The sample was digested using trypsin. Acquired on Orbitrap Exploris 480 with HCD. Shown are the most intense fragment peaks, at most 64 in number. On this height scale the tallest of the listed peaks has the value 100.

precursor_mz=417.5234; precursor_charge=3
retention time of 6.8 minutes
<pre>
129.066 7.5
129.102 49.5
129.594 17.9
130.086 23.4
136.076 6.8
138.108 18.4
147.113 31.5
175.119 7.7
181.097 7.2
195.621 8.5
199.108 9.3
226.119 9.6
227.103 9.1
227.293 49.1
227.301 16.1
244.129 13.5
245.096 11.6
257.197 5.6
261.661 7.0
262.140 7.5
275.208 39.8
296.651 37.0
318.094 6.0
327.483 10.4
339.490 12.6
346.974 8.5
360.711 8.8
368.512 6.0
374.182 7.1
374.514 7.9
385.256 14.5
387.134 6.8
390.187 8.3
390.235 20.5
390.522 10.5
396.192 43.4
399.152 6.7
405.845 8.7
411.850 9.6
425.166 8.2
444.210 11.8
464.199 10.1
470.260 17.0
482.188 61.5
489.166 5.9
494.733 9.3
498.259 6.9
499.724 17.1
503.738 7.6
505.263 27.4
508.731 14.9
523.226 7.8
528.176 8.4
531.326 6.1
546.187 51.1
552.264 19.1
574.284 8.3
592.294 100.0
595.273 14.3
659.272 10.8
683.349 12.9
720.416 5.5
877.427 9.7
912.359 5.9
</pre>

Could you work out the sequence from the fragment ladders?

For the precursor at m/z 417.5234 in charge state 3+, the neutral mass is 1249.548 Da.

y ions read from the C-terminal end; the starting point is water plus a proton (19.018):
y1 147.113: +128.095 = K
y2 275.208: +128.095 = K
y3 390.235: +115.027 = D
y4 505.263: +115.028 = D
y5 592.294: +87.031 = S
y? 877.427: +285.133 = tentatively E + R, or V + W, order unknown
Difference between MH+ and the last y ion: 373.13 = a stretch of undetermined residues

Start at 1.007 (a proton) and follow the b series from the N-terminus:
b2 245.096: +244.089 = tentatively D + E, or M(+15.99) + P, order unknown
b4 489.166: +244.070 = tentatively D + E, or M(+15.99) + P, order unknown
b5 546.187: +57.021 = G
b6 659.272: +113.085 = L/I

Across the two ladders, b 245.096 to the complement of y 877.427: 129.04 = E
Across the two ladders, b 489.166 to the complement of y 877.427: 115.03 = D

From these steps alone: [gap 244.089]EDGLSDDKK. Mass does not tell L from I, so L stands for either.

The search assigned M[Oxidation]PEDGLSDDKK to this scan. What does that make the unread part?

244.089: M[Oxidation]P, 244.088 by calculation
Calculated mass 1249.550 Da; observed 1249.548 Da.

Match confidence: 99%
Assigned peaks:
129.102	y1-H2O
129.594	y2-NH3^2+
130.086	y1-NH3
138.108	y2^2+
147.113	y1
181.097	b2-CH4SO
195.621	y3^2+
199.108	int(PE-CO)
227.103	int(PE)
244.129	y4-H2O^2+
245.096	b2
257.197	y2-H2O
275.208	y2
296.651	y5^2+
318.094	int(SDD)
368.512	y10^3+
390.235	y3
396.192	parent-CH4SO^3+
399.152	int(PEDG)
411.850	parent-NH3^3+
425.166	b4-CH4SO
482.188	b5-CH4SO
489.166	b4
494.733	y9-H2O^2+
503.738	y9^2+
505.263	y4
528.176	b5-H2O
546.187	b5
552.264	y10^2+
574.284	y5-H2O
592.294	y5
595.273	b6-CH4SO
659.272	b6
877.427	y8
912.359	b9-CH4SO